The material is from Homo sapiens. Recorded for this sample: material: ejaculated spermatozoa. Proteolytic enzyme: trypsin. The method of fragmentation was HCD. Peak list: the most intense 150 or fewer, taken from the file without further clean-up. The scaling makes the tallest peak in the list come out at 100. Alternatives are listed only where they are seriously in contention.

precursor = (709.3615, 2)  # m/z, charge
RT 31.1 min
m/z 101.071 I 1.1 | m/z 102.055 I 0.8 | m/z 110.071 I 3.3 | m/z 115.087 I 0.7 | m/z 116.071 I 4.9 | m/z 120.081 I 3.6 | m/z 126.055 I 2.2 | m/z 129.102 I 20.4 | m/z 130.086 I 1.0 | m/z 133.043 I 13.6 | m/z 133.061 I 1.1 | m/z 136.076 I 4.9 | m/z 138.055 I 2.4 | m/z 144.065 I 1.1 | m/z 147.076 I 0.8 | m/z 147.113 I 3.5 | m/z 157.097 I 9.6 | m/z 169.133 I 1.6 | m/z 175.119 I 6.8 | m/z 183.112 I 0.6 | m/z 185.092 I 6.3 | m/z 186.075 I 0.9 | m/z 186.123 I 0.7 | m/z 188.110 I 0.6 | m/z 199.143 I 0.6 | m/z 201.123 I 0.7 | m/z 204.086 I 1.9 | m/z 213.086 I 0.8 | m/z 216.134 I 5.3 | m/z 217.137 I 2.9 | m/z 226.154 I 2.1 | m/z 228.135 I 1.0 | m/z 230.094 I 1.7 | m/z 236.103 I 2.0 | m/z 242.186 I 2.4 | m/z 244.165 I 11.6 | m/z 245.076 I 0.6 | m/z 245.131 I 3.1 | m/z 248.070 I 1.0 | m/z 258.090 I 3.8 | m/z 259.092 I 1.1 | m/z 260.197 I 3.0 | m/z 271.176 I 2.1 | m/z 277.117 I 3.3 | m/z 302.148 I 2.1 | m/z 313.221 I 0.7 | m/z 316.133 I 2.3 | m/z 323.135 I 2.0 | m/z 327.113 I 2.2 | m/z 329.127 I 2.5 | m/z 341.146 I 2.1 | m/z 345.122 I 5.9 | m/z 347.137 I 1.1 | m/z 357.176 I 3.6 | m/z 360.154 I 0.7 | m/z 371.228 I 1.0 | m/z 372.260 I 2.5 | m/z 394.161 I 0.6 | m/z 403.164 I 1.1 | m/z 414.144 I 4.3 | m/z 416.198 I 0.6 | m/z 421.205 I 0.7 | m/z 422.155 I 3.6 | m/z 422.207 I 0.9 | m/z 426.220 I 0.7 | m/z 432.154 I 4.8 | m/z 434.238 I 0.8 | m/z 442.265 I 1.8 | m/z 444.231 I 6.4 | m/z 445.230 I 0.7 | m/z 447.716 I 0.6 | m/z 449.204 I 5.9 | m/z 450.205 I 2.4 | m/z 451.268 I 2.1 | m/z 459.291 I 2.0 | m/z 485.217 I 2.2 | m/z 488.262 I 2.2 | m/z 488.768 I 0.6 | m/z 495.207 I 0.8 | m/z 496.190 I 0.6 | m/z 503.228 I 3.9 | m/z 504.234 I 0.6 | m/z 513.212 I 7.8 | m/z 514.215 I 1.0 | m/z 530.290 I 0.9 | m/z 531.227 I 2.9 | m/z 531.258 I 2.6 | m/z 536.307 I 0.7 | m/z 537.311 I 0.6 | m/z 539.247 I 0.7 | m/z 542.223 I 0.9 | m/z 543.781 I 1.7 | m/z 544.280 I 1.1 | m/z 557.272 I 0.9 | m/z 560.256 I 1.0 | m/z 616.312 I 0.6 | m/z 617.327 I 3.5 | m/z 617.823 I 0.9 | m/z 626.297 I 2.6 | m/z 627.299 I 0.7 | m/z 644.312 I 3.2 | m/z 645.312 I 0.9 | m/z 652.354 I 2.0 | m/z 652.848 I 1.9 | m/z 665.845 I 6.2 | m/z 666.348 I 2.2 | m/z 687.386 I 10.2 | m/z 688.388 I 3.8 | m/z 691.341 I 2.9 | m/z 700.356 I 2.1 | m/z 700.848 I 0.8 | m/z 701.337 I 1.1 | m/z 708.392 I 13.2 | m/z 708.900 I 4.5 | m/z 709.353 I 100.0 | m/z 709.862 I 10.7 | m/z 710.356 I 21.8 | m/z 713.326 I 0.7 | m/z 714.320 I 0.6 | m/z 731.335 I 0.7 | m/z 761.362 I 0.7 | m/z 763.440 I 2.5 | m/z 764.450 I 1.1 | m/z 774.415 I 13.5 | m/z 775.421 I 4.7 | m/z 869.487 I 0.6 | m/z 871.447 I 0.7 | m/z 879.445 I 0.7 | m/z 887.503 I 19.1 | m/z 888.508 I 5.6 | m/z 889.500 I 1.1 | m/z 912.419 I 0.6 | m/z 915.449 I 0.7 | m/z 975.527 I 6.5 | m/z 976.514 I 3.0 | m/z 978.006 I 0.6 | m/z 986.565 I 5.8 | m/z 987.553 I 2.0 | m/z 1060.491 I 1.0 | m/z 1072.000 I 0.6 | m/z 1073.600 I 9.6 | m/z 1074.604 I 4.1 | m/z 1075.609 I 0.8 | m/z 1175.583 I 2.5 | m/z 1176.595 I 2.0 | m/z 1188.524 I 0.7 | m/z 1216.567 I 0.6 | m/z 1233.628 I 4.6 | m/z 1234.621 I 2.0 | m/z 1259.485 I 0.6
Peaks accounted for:
y1: 147.11
y2: 244.17
y3: 372.26
y4: 459.29
y6: 687.39
y7: 774.42
y8: 887.50
y9: 986.57
y10: 1073.60
y11: 1233.63
y11++: 617.33
y12++: 665.85
b2: 185.09
b3: 345.12
b4: 432.15
b5: 531.23
b6: 644.31
b7: 731.34
y1-H2O: 129.10
y1-NH3: 130.09
y2-H2O: 226.15
y4-NH3: 442.27
y8-H2O: 869.49
b3-H2O: 327.11
b4-H2O: 414.14
b5-H2O: 513.21
b6-H2O: 626.30
b7-H2O: 713.33
a2: 157.10
a5: 503.23
a6: 616.31
p-H2O++: 700.36
p-NH3++: 700.85
internal LS-H2O: 183.11
internal LS: 201.12
internal SK: 216.13
internal PC(cam)-CO: 230.09
internal C(cam)S: 248.07
internal PC(cam): 258.09
internal SPM: 316.13
internal C(cam)SV-H2O: 329.13
internal C(cam)SV: 347.14
internal SPMS: 403.16
internal PC(cam)SVL: 557.27
imm C(cam): 133.04
internal PC(cam) M+1: 259.09
a5 M+1: 504.23
b5-H2O M+1: 514.22
y11++ M+1: 617.82
b6-H2O M+1: 627.30
b6 M+1: 645.31
y12++ M+1: 666.35
y6 M+1: 688.39
y7 M+1: 775.42
y8 M+1: 888.51
y10 M+1: 1074.60
y10 M+2: 1075.61
y11 M+1: 1234.62
Proposed sequence: SPC(cam)SVLSPMSKPK 99%
Calculated mass: 1416.7105 Da | Error: -1.5 ppm | Cleavages seen: 11 of 12 | Taxon: Homo sapiens | Stretches of unproven order: P8-M9